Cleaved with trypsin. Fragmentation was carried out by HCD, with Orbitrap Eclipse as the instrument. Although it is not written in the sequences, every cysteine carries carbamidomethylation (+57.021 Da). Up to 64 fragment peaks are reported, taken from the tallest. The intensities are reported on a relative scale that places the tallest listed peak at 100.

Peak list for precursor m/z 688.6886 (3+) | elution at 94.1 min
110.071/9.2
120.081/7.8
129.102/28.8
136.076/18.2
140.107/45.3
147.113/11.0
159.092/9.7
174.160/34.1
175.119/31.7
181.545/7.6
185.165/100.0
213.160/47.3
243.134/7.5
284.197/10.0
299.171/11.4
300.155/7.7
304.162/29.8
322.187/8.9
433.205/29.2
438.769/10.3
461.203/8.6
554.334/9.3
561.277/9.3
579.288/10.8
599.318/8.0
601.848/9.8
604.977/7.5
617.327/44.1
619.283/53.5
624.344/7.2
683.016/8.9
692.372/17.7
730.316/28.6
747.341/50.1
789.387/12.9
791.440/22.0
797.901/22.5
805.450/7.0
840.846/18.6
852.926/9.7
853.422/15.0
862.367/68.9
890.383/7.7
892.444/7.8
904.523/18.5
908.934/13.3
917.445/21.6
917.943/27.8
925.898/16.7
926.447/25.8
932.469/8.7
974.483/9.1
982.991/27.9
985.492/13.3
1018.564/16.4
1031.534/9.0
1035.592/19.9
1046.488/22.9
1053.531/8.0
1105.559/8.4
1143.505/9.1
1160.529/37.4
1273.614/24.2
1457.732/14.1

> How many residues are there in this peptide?
Residues: 15.

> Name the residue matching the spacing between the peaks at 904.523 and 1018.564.
The separation is 114.041, consistent with asparagine (N) at residue mass 114.043.

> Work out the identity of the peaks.
175.119 y1, 304.162 y2, 433.205 y3, 619.283 y4, 747.341 y5, 862.367 y6, 1046.488 y7, 1160.529 y8, 1273.614 y9, 1457.732 y10, 797.901 y11^2, 926.447 y13^2, 982.991 y14^2, 213.160 b2, 791.440 b6, 904.523 b7, 1018.564 b8, 601.848 b9^2, 730.316 y5-NH3, 1143.505 y8-NH3, 789.387 y11-NH3^2, 852.926 y12-H2O^2, 853.422 y12-NH3^2, 917.445 y13-H2O^2, 917.943 y13-NH3^2, 974.483 y14-NH3^2, 185.165 a2, 683.016 parent-NH3^3, 243.134 int. LE, 299.171 int. NK[Propionyl], 300.155 int. K[Propionyl]D, 322.187 int. HK[Propionyl], 579.288 int. EQHK[Propionyl], 110.071 imm H, 159.092 imm W

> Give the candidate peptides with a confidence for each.
VLEQHK[Propionyl]LNK[Propionyl]DQWEER [0.90]

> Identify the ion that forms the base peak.
m/z 185.165 corresponds to a2, i.e. the first 2 residues (VL), charge 1+, minus CO.

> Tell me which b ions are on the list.
b2, b6, b7, b8 and b9.

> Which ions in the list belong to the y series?
y1, y2, y3, y4, y5, y6, y7, y8, y9, y10, y11, y13 and y14.